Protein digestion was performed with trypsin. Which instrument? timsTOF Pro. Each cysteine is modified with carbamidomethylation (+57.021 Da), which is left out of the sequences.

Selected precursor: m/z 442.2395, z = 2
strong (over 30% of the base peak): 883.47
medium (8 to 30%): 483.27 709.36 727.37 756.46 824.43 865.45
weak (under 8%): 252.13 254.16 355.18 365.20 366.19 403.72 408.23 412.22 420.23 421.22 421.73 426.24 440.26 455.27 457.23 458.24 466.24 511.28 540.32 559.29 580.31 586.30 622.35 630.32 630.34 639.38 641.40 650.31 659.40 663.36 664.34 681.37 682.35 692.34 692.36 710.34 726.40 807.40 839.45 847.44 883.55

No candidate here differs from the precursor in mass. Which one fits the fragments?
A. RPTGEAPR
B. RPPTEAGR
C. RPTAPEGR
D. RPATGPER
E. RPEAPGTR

Which one? D, RPATGPER. Matched b and y ions by option: 5 for A, 5 for B, 7 for C, 10 for D and 5 for E.

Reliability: near certain, 99%
Peak assignments: 254.16 b2, 355.18 b7^2+, 408.23 b4-H2O, 426.24 b4, 455.27 a5, 458.24 y4, 466.24 b5-NH3, 483.27 b5, 559.29 y5, 580.31 b6, 630.32 y6, 681.37 a7, 692.34 b7-NH3, 709.36 b7, 710.34 y7-NH3, 727.37 y7, 883.47 p